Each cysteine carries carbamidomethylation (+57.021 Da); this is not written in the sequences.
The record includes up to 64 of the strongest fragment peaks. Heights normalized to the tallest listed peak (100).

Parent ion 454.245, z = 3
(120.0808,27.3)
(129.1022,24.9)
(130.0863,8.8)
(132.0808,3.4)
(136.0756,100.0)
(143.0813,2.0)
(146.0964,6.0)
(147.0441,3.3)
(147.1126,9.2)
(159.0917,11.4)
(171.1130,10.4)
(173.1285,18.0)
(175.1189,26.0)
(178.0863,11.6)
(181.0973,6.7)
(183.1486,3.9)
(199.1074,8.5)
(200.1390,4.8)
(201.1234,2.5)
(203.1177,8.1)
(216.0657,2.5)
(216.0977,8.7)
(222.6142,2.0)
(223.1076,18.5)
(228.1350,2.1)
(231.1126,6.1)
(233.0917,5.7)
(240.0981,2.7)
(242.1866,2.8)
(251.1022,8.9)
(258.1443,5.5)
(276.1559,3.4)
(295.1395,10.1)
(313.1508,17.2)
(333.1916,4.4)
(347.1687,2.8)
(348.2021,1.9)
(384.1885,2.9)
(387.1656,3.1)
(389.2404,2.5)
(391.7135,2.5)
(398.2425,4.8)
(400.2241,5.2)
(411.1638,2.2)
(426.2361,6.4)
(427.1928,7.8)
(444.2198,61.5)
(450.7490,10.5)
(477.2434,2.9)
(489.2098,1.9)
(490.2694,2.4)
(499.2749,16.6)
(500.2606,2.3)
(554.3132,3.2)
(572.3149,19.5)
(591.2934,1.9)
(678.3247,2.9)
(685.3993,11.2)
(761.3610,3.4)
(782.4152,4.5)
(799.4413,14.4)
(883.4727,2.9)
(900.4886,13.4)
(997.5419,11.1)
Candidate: YSLPTNLKPGDR (confidence 99%)
Taxon: Treponema denticola
Precursor neutral mass: 1359.713 Da
Order not shown by the fragments: Y1-S2, G10-D11
Peak identities:
ion	m/z
immonium Y	136.08
int PT-CO	171.11
int SL-CO	173.13
y1	175.12
int PT-H2O	181.10
int PT	199.11
int NL-CO	200.14
int SL	201.12
int TN	216.10
y4^2+	222.61
a2	223.11
int NL	228.14
b2-H2O	233.09
int LK	242.19
b2	251.10
int PTN-H2O	295.14
int PTN	313.15
y3	347.17
y7-NH3^2+	391.71
y7^2+	400.22
int LPTN	426.24
y4-NH3	427.19
y4	444.22
y8^2+	450.75
y9-H2O^2+	490.27
y9^2+	499.27
y5	572.31
y6	685.40
y7-NH3	782.42
y7	799.44
y8	900.49
y9	997.54

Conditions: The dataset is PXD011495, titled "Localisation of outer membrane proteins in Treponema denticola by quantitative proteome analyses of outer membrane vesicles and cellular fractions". Sample from Treponema denticola ATCC 35405. Sample details: strain: ATCC 35405. Enzymatic digestion was performed using trypsin. MS instrument: Q Exactive.